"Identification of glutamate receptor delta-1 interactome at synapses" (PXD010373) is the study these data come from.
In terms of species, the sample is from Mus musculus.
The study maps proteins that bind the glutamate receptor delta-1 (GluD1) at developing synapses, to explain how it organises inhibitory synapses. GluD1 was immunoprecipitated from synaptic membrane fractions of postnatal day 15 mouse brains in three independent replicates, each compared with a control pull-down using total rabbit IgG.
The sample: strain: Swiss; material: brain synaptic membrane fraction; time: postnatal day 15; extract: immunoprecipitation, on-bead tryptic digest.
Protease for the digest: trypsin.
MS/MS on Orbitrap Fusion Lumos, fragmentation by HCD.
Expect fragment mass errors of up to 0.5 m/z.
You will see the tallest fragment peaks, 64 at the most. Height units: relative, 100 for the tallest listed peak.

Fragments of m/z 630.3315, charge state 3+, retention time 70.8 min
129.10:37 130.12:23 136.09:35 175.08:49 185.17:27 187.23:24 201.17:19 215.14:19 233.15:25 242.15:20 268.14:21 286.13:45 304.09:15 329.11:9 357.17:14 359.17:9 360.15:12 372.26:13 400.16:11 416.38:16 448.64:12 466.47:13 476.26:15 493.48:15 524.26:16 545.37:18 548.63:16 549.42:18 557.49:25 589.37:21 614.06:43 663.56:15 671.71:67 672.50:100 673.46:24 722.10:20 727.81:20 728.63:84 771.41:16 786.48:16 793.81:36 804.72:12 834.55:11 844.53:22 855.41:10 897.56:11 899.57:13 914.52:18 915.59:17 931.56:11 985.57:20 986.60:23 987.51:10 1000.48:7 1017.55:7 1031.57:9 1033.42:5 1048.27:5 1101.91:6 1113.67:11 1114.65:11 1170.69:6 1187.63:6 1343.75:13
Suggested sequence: DSTMLDLQAQLKELQR (near certain, 99%)
Modified residues: none
Elemental formula: C79H137N23O28S
Calculated monoisotopic mass: 1887.9724 Da
Mass error: +0.1 ppm
Intensity explained: 41%
Backbone bonds with an ion: 11 of 15
Organism: Mus musculus
Residues the ladder does not order: D1-T3, L11-K12, L14-Q15
Fragment annotation: 175.08 (y1) | 286.13 (b3-H2O or y2-NH3) | 304.09 (b3) | 372.26 (y9+++) | 416.38 (y3) | 493.48 (y8++) | 545.37 (y4) | 557.49 (y9++) | 614.06 (y10++) | 671.71 (y11++) | 672.50 (b12++) | 727.81 (y12++) | 786.48 (y6) | 793.81 (b14++ or y13++) | 897.56 (y7-NH3) | 914.52 (y7) | 985.57 (y8) | 1113.67 (y9)